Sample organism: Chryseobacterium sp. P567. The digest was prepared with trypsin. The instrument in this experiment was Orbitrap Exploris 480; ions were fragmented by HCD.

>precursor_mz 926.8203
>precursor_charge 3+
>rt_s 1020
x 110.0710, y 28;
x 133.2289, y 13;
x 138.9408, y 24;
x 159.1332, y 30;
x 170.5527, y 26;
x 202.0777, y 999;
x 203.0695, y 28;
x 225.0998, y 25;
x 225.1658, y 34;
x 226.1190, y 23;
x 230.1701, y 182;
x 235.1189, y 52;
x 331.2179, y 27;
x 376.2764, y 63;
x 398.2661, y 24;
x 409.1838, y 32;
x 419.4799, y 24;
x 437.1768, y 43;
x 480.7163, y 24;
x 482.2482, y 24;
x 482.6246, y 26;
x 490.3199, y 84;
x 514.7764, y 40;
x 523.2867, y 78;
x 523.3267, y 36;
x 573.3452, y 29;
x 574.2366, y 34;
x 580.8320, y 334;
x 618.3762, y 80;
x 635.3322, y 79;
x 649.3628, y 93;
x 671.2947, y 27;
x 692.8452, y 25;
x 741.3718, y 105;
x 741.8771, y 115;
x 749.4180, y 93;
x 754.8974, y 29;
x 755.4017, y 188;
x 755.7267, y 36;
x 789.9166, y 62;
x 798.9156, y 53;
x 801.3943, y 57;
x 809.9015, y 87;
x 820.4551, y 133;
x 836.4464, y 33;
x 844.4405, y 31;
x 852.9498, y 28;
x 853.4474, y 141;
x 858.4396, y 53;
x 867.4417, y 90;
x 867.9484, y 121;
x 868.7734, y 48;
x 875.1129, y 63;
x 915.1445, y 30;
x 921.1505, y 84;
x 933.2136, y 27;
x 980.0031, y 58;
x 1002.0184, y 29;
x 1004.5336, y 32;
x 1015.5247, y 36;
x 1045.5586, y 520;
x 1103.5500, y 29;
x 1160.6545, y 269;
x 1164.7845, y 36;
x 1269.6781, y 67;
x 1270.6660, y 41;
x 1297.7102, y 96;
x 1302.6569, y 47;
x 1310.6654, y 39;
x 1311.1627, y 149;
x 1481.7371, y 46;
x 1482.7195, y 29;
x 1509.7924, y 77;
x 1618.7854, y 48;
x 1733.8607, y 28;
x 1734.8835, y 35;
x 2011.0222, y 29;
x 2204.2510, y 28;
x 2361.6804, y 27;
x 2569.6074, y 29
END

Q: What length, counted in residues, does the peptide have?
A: The peptide has 18 residues.

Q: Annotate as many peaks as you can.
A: 1045.5586 = y7 | 580.8320 = b6++ | 1160.6545 = b6 | 755.4017 = b9++ | 230.1701 = tag ion | 820.4551 = y5 | 867.9484 = b11++ isotope | 741.8771 = y11++ isotope | 741.3718 = y11++ | 1297.7102 = b7 | 749.4180 = y4 | 649.3628 = b7++ | 867.4417 = b11++ | 809.9015 = y12++ | 490.3199 = y2 | 921.1505 = p-NH3+++ | 618.3762 = y3 | 635.3322 = y9++ | 523.2867 = y7++ | 1509.7924 = b9 | 376.2764 = y1 | 789.9166 = b10-H2O++ | 980.0031 = b13++ | 801.3943 = y12-NH3++ | 798.9156 = b10++ | 858.4396 = b11-H2O++ | 235.1189 = internal HP | 1618.7854 = y12 | 1481.7371 = y11 | 437.1768 = internal HPDS | 514.7764 = y7-NH3++ | 1015.5247 = b14++ | 1103.5500 = y15++ | 573.3452 = b3 | 110.0710 = immonium H | 331.2179 = b1 | 225.0998 = internal SH | 692.8452 = y10++ | 226.1190 = internal PQ

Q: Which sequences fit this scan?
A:
1) (tmt)-TIEK(tmt)DN(deam)HPDSHPQAMQNK(tmt) [99%]

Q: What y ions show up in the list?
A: y1, y2, y3, y4, y5, y7, y9, y10, y11, y12 and y15.

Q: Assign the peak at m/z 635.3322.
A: m/z 635.3322, ion y9++, the last 9 residues (SHPQAMQNK), charge 2+.